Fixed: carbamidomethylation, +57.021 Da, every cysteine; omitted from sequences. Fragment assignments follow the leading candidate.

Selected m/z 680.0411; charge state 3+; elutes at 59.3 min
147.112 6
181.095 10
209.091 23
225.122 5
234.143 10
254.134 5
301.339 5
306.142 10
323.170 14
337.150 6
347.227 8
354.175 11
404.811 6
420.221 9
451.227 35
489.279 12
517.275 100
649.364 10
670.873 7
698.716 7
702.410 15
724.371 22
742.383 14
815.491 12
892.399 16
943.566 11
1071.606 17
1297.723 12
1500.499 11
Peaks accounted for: y1 at 147.112 | y2 at 234.143 | y3 at 347.227 | y6 at 702.410 | y7 at 815.491 | y9 at 1071.606 | b3 at 323.170 | b4 at 420.221 | b5 at 517.275 | b7 at 742.383 | b2-NH3 at 209.091 | b3-NH3 at 306.142 | b7-H2O at 724.371 | a5 at 489.279 | int. QPQ at 354.175 | int. PQPQ at 451.227
Best candidate: QPPPPPQPQQQIQNILSK - confident, 99%
Modified residues: none
Intensity explained: 74%
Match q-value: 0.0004
Taxon: Paramecium tetraurelia
Residues whose order the peaks leave open: Q1-P3, P6-Q7, P8-Q9, Q13-I15

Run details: The biological source of the sample is Paramecium tetraurelia. Proteolysis: trypsin. Note that the instrument was timsTOF Pro 2.